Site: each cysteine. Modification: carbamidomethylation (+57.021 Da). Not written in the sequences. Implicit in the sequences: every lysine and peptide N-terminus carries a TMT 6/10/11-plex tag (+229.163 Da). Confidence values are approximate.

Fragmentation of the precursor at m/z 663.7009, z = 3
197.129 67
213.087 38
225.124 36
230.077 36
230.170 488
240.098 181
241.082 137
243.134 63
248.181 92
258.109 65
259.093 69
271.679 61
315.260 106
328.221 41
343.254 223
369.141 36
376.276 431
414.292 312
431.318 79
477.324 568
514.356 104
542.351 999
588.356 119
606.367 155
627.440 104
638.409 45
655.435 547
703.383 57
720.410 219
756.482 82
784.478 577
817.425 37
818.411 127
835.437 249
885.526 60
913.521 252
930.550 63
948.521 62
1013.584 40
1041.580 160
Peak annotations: 225.124 [internal LE-H2O], 230.077 [internal DN], 230.170 [whole tag], 240.098 [internal EQ-H2O], 241.082 [internal EE-H2O], 243.134 [internal LE], 258.109 [internal EQ], 259.093 [internal EE], 315.260 [a(1)], 343.254 [b(1)], 376.276 [y(1)], 414.292 [b(2)], 477.324 [y(2)], 514.356 [a(3)], 542.351 [b(3)], 588.356 [y(3)-H2O], 606.367 [y(3)], 627.440 [a(4)], 638.409 [b(4)-NH3], 655.435 [b(4)], 703.383 [y(4)-NH3], 720.410 [y(4)], 756.482 [a(5)], 784.478 [b(5)], 817.425 [y(5)-H2O], 818.411 [y(5)-NH3], 835.437 [y(5)], 885.526 [a(6)], 913.521 [b(6)], 948.521 [y(6)], 1013.584 [a(7)], 1041.580 [b(7)]
Candidate peptides:
#1 IAQLEEQLDNETK, 0.99
Modifications: only the fixed ones; Calculated monoisotopic mass: 1988.0832 Da; Precursor error: -1.2 ppm; Backbone bonds with an ion: 12 of 12; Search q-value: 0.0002; Protein match: Myosin-9 (MYH9, P35579); Taxon: Homo sapiens; Residues whose order the peaks leave open: none

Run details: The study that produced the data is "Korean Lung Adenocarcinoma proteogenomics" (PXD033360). Derived from Homo sapiens. Sample details: material: lung tissue; clinical group: never-smoker lung adenocarcinoma without EGFR or ALK alteration; extract: tryptic peptides, high-pH reversed-phase fraction, global proteome; fraction: 3. Protease for the digest: trypsin. Fragmentation by HCD; spectra measured on Q Exactive.